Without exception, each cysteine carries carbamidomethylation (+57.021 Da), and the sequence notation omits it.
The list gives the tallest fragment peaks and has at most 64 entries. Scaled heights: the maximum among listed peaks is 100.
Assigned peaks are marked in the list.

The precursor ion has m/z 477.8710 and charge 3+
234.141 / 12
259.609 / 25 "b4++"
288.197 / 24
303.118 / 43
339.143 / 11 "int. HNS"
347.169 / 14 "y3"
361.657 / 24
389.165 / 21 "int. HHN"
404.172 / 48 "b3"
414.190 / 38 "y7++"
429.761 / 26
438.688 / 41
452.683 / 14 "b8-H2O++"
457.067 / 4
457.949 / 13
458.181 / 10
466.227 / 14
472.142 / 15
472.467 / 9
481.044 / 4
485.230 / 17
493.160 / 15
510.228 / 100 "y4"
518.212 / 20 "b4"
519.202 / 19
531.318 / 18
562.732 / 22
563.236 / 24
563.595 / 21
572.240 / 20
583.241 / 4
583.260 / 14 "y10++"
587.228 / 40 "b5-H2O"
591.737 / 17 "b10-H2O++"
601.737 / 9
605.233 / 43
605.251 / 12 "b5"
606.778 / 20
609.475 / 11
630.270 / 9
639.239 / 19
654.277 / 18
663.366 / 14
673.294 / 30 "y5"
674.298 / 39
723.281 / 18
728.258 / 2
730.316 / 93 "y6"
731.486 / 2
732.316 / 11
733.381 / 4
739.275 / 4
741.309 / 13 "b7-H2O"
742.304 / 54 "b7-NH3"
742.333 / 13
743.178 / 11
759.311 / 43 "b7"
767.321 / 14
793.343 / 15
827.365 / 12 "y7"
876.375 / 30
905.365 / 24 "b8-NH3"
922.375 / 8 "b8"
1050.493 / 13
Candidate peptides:
1) EHHNSPGYYDGR, 75%
2) other, 25%

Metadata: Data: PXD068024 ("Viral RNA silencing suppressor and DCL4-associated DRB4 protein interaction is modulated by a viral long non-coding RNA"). Sample source (organism): Nicotiana benthamiana. Enzyme: trypsin.